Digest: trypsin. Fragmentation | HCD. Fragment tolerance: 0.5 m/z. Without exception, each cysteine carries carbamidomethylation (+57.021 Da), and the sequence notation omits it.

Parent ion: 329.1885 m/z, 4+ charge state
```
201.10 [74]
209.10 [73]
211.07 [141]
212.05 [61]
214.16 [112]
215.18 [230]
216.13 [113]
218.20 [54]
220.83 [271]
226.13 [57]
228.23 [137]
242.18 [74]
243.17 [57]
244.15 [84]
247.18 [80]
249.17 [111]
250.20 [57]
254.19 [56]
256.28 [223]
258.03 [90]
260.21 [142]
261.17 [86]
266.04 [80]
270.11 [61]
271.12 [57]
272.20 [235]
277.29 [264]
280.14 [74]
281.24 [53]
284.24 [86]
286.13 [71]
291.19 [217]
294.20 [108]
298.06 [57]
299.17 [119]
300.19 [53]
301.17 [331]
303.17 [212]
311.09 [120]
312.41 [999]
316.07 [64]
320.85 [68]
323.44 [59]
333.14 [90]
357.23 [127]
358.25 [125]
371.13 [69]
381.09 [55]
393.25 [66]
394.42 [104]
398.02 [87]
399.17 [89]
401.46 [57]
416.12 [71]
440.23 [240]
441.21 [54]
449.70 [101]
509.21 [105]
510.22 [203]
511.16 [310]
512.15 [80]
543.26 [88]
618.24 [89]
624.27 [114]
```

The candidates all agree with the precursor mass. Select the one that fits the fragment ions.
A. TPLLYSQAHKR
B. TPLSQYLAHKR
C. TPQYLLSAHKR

Best fit: B

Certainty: 99%
Annotation:
- 303.17: y2
- 440.23: y3
- 511.16: y4
- 624.27: y5
- 394.42: y6^2
- 399.17: b4
- 294.20: b3-H2O
- 284.24: a3
- 312.41: y5^2 or b3
- 441.21: y3 13C
- 512.15: y4 13C